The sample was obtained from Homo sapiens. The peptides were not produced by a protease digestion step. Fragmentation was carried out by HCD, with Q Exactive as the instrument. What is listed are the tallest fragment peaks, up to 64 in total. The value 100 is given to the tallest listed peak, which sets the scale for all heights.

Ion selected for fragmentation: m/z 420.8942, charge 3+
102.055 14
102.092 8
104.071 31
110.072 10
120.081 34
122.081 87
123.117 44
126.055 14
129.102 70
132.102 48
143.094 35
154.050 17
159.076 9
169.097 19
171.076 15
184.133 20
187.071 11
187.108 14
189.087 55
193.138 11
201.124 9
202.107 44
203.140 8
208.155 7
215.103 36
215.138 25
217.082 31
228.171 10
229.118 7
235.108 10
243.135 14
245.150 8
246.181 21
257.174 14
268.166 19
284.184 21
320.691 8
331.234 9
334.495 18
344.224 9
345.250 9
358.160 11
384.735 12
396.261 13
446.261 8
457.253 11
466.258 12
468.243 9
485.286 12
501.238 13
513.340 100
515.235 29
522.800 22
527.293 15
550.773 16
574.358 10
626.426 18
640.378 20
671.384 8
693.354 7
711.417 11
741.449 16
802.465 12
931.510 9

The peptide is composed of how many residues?
11 residues in total.

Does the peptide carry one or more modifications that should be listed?
Modifications to report: none.

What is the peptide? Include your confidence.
{"SELEDLKDAKL": 0.99}

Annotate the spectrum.
imm. E 102.055 | y1+ 132.102 | a2+ 189.087 | b2+ 217.082 | y3+ 331.234 | y6++ 344.224 | y4+ 446.261 | y8-H2O++ 457.253 | y8++ 466.258 | b9++ 501.238 | y9++ 522.800 | y5+ 574.358 | y7+ 802.465 | y8+ 931.510

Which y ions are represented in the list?
y1, y3, y4, y5, y6, y7, y8 and y9.

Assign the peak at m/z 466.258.
m/z: 466.258 | Ion: y8++ | Description: the last 8 residues (EDLKDAKL), charge 2+